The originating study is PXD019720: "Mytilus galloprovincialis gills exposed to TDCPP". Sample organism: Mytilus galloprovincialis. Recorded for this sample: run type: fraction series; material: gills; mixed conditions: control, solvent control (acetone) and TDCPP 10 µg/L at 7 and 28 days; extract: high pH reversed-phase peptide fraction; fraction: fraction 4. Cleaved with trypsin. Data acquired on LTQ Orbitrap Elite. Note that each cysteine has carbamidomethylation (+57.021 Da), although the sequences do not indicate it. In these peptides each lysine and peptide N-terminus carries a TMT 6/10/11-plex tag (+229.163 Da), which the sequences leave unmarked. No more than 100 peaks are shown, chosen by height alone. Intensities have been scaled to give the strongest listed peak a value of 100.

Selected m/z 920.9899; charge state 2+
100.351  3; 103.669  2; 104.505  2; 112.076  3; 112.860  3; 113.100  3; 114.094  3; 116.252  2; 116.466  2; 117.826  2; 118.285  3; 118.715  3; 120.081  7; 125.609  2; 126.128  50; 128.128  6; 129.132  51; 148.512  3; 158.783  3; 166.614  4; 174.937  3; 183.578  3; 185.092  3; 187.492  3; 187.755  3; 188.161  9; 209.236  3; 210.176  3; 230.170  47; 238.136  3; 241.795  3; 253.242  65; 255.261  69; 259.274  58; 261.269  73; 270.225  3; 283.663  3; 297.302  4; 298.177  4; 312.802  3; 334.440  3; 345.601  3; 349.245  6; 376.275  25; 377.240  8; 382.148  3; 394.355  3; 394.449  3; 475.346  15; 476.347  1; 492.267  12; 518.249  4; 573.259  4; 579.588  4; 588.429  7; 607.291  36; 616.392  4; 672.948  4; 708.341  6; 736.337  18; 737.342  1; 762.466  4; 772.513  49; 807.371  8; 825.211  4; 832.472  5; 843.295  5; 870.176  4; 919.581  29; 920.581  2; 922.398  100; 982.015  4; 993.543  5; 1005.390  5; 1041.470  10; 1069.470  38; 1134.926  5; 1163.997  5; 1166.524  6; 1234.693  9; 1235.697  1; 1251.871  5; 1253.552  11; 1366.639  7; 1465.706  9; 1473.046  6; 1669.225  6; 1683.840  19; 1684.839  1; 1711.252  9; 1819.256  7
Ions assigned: imm(F) = 120.081, reporter = 126.128, reporter = 128.128, reporter = 129.132, tag ion = 230.170, int PSL = 298.177, a1 = 349.245, y1 = 376.275, b1 = 377.240, y2 = 475.346, y2 isotope = 476.347, b2 = 492.267, y3 = 588.429, b3 = 607.291, a4 = 708.341, b4 = 736.337, b4 isotope = 737.342, y5 = 772.513, b5 = 807.371, a7 = 1041.470, b7 = 1069.470, b8 = 1166.524, y9 = 1234.693, y9 isotope = 1235.697, b9 = 1253.552, b10 = 1366.639, b11 = 1465.706
Candidate: FDDEADFPSLVK
Certainty: near certain
Molecular formula: C79[13C]8H131N15[15N]2O26 | Calculated mass: 1839.9660 Da | Precursor error: -0.4 ppm | Share of listed intensity explained: 42% | Bond coverage: 10 of 11 | Source protein: Plasminogen activator inhibitor 1 RNA-binding protein (MGAL_10B051678, A0A8B6ETX6) | Residues: 134-145 | Organism: Mytilus galloprovincialis | Order not shown by the fragments: D6-F7